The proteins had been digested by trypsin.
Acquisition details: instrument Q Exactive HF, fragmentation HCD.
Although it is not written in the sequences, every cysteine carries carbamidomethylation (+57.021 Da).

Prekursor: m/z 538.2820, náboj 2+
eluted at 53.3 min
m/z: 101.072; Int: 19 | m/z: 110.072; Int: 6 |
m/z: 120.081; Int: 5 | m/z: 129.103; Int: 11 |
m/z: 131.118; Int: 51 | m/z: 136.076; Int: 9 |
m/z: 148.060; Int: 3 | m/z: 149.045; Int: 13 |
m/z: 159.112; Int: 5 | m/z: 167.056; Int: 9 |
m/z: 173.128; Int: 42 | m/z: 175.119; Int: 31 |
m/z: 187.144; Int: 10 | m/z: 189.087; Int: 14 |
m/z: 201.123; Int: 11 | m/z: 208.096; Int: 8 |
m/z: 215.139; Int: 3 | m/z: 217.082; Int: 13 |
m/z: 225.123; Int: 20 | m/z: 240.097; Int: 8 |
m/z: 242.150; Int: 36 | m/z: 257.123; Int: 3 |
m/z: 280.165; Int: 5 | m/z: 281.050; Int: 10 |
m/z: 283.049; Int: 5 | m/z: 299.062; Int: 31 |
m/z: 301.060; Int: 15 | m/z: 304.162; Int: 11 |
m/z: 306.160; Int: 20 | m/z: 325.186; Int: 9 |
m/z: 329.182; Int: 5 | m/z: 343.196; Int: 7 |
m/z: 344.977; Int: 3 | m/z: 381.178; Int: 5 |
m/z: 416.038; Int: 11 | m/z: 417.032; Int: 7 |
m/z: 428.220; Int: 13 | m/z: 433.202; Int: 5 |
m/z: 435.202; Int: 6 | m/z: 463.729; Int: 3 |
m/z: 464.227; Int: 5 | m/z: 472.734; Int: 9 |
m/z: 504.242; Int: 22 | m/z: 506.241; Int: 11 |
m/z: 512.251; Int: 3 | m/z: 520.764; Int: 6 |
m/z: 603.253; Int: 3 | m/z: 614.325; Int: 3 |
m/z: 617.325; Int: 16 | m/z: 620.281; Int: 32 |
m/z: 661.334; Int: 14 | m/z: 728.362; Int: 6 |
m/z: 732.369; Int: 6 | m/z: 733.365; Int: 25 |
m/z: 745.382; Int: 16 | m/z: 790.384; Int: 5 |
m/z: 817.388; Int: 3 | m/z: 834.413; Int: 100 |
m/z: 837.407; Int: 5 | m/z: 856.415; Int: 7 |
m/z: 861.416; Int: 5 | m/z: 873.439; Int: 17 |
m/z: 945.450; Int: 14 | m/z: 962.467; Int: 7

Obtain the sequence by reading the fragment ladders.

Taking the precursor at m/z 538.2820 with its charge of 2+, we get a neutral mass of 1074.549 Da.

y series, C-terminal residue first, counted from water plus a proton (19.018):
y1 175.119: +156.101 = R
y2 306.160: +131.041 = M
y3 435.202: +129.042 = E
y4 506.241: +71.039 = A
y5 620.281: +114.040 = N
y6 733.365: +113.084 = L/I
y7 834.413: +101.048 = T
y8 962.467: +128.054 = Q
From the last y ion up to MH+: 113.09 = L/I

Reading the b ions from the N-terminus, with a proton (1.007) as the start:
b2 242.150: +241.143 = a gap that could be L/I + Q
b3 343.196: +101.046 = T

Answer: the peptide is LQTLNAEMR, with calculated mass 1074.549 Da. The mass differences alone cannot distinguish L from I.

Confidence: confident, 99%
Ions assigned: y1 175.119 | y2 306.160 | y3 435.202 | y4 506.241 | y5 620.281 | y6 733.365 | y7 834.413 | y8 962.467 | b2 242.150 | b3 343.196 | y5-NH3 603.253 | y7-NH3 817.388 | y8-NH3 945.450 | y8-H2O²⁺ 472.734 | b2-NH3 225.123 | b3-H2O 325.186 | int(TLN) 329.182 | Imm-Q 101.072